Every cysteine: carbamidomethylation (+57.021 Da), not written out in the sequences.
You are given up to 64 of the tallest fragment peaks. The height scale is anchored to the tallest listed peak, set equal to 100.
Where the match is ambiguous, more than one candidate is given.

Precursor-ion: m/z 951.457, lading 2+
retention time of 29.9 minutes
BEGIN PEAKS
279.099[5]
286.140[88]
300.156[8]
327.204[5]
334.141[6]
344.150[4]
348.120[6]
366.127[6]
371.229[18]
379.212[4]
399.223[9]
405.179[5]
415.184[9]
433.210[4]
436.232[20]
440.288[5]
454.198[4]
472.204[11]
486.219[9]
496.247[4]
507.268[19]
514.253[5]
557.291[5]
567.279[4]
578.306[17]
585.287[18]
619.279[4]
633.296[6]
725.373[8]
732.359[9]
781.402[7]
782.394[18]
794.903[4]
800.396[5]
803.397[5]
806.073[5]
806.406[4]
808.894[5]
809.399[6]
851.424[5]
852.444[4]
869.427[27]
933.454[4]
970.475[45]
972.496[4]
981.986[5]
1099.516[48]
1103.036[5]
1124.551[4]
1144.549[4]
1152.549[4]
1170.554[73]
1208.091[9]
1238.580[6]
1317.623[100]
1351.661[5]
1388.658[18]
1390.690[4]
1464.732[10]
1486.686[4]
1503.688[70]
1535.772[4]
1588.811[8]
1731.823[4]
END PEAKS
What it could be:
- VADLN[+0.9840]AFAETSGFAAGFGR (99%)
Mods: deamidation on N5
Calculated monoisotopic mass: 1900.8955 Da
Matched intensity: 79%
Neutral mass: 1900.899 Da
Assigned peaks: {"b3": 286.140, "internal ADL": 300.156, "internal N[+0.9840]AF": 334.141, "a4": 371.229, "y3": 379.212, "b4": 399.223, "internal N[+0.9840]AFA": 405.179, "internal ADLN[+0.9840]": 415.184, "y4": 436.232, "b5-H2O": 496.247, "y5": 507.268, "b5": 514.253, "a6": 557.291, "b6-H2O": 567.279, "y6": 578.306, "b6": 585.287, "y7": 725.373, "b7": 732.359, "y8": 782.394, "b8": 803.397, "y16++": 808.894, "y16++ 13C": 809.399, "y9-H2O": 851.424, "y9": 869.427, "y10": 970.475, "y11": 1099.516, "y12-H2O": 1152.549, "y12": 1170.554, "y13": 1317.623, "y14": 1388.658, "y15": 1503.688}

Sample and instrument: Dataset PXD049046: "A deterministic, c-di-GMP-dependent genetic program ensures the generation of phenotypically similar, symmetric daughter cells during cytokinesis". The sample derives from Myxococcus xanthus. Cells with biotin 100 µM and cephalexin 35 µg/ml for 4 h; RIPA lysis, streptavidin bead enrichment, on-bead trypsin digest, C18 desalting; nanoLC C18 40 min gradient, Orbitrap Exploris 480, data-dependent acquisition. Sample details: material: cells; treatment: biotin 100 µM and cephalexin 35 µg/ml; time: 4 h; medium: 1% CTT liquid medium; extract: streptavidin enrichment of biotinylated proteins, on-bead tryptic digest. Proteins were subjected to digestion with trypsin. The instrument was Orbitrap Exploris 480, and the fragmentation method was HCD.